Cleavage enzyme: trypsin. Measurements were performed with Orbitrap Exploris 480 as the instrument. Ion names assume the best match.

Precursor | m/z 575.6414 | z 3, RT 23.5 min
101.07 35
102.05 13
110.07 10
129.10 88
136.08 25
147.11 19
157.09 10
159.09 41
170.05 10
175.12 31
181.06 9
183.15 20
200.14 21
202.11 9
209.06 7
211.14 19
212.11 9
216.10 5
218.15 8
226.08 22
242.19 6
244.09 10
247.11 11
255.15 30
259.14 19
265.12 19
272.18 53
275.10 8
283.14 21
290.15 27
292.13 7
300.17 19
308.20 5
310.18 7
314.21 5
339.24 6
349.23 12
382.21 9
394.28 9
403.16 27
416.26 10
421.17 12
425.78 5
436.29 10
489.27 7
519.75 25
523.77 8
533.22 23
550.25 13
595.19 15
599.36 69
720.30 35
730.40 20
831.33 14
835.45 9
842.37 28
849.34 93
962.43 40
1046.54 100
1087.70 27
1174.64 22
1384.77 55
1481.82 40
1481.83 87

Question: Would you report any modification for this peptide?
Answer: No modifications to list.

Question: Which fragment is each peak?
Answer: 175.12 y1, 416.26 y3, 835.45 y6, 1046.54 y8, 523.77 y8++, 1174.64 y9, 1384.77 y11, 1481.83 y12, 244.09 b2, 226.08 b2-H2O, 421.17 b4-NH3, 216.10 a2, 308.20 internal-PPL, 339.24 internal-PLK, 436.29 internal-PPLK, 136.08 imm Y

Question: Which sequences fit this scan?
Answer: ENPPLKPNYQQLQR [high, 99%]

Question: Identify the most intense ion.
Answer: The peak at m/z 1046.54 is the ion y8, which here means the last 8 residues (PNYQQLQR), charge 1+.

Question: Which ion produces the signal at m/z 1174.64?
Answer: m/z 1174.64, ion y9, the last 9 residues (KPNYQQLQR), charge 1+.

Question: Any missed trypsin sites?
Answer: No.

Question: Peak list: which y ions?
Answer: y1, y3, y6, y8, y9, y11 and y12.